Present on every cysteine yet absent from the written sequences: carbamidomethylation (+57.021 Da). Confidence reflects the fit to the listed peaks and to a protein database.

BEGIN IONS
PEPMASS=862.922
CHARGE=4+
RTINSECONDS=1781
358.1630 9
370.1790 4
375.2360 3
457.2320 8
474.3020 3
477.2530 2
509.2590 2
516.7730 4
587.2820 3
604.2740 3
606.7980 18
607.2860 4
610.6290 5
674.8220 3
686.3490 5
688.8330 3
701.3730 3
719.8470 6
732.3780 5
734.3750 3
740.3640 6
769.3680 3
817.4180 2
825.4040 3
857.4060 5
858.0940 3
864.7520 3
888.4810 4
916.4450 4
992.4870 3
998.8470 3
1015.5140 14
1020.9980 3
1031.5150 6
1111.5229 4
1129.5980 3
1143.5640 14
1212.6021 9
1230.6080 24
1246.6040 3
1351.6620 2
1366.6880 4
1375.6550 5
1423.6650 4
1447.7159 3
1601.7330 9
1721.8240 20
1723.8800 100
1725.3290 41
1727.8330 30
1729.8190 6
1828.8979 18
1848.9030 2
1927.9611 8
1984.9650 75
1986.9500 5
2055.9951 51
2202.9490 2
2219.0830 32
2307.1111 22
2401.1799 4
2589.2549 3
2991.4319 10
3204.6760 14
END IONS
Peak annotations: [(375.2360, "y3"), (474.3020, "y4"), (1351.6620, "y11"), (719.8470, "y12 2+"), (1601.7330, "y13"), (1729.8190, "y14"), (1828.8979, "y15"), (1927.9611, "y16"), (1984.9650, "y17"), (2055.9951, "y18"), (2219.0830, "y19"), (740.3640, "y19 3+"), (769.3680, "y20 3+"), (358.1630, "b3"), (457.2320, "b4"), (1015.5140, "b9"), (1143.5640, "b10"), (1230.6080, "b11"), (1423.6650, "y25-H2O 2+"), (1212.6021, "b11-H2O"), (606.7980, "b11-H2O 2+"), (607.2860, "b11-NH3 2+"), (1375.6550, "b12-H2O"), (688.8330, "b12-NH3 2+"), (604.2740, "int. PGQSYA")]
Likeliest peptide: DELVKFEPGQSYAGVVQYSHSQMQEHVSLR, 0.99
Modified residues: none | Chemical formula: C151H230N42O49S | Cleavages seen: 15 of 29 | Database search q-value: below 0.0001 | Source protein: Collagen alpha-1(VI) chain (COL6A1, P12109) | Position in protein: 648-677 | Species: Homo sapiens | Neutral mass: 3447.659 Da | Residues whose order the peaks leave open: D1-L3, K5-G9, H20-H26, S28-R30

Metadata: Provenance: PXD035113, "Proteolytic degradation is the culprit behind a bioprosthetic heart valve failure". This sample is of Homo sapiens origin. The study asks which factors drive structural valve deterioration of bioprosthetic heart valves fixed with ethylene glycol diglycidyl ether (EGDE) instead of glutaraldehyde. Proteomes of EGDE-treated bioprosthetic valves explanted because of structural valve deterioration were compared with native aortic valves excised for calcific aortic valve disease. Protease used: trypsin. MS instrument: maXis.